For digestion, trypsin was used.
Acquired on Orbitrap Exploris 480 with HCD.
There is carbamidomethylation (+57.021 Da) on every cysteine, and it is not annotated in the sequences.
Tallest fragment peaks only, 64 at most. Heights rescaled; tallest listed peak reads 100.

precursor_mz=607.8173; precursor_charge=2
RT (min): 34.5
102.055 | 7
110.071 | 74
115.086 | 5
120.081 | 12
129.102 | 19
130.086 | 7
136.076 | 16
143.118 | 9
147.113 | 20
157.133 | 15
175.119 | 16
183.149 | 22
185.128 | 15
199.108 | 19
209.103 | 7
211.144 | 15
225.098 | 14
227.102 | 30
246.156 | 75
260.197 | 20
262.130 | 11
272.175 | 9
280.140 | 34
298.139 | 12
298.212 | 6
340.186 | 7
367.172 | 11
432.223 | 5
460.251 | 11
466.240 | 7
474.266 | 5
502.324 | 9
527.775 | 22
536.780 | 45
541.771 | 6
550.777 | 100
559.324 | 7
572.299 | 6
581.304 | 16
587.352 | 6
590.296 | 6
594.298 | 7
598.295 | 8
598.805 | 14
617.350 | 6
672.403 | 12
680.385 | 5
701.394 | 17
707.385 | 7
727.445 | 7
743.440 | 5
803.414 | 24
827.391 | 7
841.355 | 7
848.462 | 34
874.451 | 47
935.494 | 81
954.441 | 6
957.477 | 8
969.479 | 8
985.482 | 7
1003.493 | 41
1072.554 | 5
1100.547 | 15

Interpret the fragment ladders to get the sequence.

The precursor at m/z 607.8173, charge 2+, has a neutral mass of 1213.620 Da.

Reading the y ions from the C-terminus, with water plus a proton (19.018) as the start:
y1 175.119: +156.101 = R
y2 246.156: +71.037 = A
y4 474.266: +228.110 = possibly D + L/I, or E + V, or M + P (order not shown)
y5 587.352: +113.086 = L/I
y6 701.394: +114.042 = N
y7 848.462: +147.068 = F
y8 935.494: +87.032 = S
y9 1072.554: +137.060 = H
Delta mass, final y ion to intact peptide (MH+): 142.07 = tentatively A + A

b ladder (N-terminus first), start = proton (1.007):
b ion 280.140: +279.133 = a stretch of undetermined residues
b ion 367.172: +87.032 = S
b ion 969.479: +602.307 = a stretch of undetermined residues
Going from the last b ion to the whole peptide (MH+ minus water): 227.14 = possibly A + R, or L/I + N, or Q + V (order not shown)

Result: (142.07 Da)HSFNL(228.110 Da)AR, incomplete where a mass is shown. Each L may be isoleucine.

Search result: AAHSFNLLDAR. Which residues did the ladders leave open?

AA weighs 142.074, for the gap of 142.07.
LD weighs 228.111, for the gap of 228.110.
Peptide mass: 1213.620 Da (calculated).

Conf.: 99%
Identified fragments: imm H at 110.071, a2 at 115.086, imm F at 120.081, y1 at 175.119, AH internal at 209.103, HS internal at 225.098, y2 at 246.156, b3-H2O at 262.130, b3 at 280.140, b4 at 367.172, y4 at 474.266, y9-H2O^2 at 527.775, y9^2 at 536.780, y10^2 at 572.299, y5 at 587.352, y6 at 701.394, y7 at 848.462, y8 at 935.494, b9 at 969.479, y9 at 1072.554